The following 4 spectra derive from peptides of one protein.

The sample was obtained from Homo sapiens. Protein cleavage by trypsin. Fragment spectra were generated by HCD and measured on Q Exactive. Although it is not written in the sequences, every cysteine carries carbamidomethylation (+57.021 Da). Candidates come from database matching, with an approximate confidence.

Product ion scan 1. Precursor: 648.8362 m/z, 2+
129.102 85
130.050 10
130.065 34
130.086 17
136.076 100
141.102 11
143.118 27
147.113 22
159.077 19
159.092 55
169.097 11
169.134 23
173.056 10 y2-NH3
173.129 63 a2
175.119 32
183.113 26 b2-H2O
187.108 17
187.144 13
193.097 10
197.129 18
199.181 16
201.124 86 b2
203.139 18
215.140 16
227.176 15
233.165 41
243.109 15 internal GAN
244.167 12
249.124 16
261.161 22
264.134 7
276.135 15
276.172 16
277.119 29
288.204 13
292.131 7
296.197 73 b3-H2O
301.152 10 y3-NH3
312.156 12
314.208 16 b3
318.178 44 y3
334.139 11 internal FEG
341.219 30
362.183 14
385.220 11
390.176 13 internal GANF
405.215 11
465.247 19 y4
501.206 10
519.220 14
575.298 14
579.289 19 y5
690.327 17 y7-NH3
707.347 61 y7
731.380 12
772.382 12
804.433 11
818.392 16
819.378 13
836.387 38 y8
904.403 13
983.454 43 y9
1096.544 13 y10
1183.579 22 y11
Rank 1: ISLFEGANFKGN
How sure: 99%
Competing matches: none found

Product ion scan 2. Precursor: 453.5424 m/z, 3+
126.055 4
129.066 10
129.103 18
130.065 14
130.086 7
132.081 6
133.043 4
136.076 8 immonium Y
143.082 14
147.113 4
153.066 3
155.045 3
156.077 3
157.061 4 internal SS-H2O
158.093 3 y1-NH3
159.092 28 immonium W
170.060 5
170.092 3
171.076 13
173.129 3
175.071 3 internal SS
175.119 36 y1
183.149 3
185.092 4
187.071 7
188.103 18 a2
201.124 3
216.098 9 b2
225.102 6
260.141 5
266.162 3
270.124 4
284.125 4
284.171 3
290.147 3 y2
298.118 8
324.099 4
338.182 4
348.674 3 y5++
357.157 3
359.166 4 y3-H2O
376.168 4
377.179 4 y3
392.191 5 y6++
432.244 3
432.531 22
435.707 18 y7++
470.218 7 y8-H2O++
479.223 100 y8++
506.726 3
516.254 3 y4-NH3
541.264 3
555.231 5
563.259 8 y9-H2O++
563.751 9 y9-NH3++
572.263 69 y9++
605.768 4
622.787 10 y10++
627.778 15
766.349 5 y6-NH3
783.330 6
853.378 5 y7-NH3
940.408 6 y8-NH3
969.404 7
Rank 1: NTWSSSYRSDR
How sure: 99%
Competing matches: none found

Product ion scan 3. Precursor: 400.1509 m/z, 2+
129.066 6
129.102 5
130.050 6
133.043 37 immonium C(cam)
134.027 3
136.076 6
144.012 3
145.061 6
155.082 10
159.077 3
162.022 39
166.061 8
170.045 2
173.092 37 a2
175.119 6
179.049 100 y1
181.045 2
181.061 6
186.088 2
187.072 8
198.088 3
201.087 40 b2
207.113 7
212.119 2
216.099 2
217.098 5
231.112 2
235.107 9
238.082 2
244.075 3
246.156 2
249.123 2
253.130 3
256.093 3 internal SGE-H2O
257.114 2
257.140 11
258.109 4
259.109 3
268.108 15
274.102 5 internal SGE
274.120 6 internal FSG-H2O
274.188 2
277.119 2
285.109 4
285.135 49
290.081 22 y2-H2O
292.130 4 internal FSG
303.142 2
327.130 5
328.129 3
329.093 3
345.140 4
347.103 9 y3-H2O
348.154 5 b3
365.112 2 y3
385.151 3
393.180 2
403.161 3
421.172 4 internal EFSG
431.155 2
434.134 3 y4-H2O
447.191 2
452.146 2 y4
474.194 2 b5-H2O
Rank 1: AEFSGEC
How sure: 85%
Competing matches: none found

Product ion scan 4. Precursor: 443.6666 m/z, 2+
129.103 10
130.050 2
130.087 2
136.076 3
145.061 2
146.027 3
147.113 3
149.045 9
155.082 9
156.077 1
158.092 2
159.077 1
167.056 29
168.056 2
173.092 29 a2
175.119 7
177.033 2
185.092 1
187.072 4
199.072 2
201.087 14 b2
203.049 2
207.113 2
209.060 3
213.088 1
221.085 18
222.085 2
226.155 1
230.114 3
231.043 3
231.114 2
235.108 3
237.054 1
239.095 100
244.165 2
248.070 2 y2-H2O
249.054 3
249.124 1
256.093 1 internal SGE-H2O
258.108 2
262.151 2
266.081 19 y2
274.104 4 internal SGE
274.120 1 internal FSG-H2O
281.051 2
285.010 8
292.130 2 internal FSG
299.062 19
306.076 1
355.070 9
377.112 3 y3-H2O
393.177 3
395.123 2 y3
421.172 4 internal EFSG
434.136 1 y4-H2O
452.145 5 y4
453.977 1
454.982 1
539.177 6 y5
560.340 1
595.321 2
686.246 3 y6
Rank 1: AEFSGECS
How sure: 99%
Competing matches: none found

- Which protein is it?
  Beta-crystallin B1 (CRYBB1, P53674).

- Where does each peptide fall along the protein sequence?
  AEFSGEC (74-80), AEFSGECS (74-81), NTWSSSYRSDR (125-135), ISLFEGANFKGN (151-162).

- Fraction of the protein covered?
  The sequence coverage is 31 of 252 residues, equal to 12%.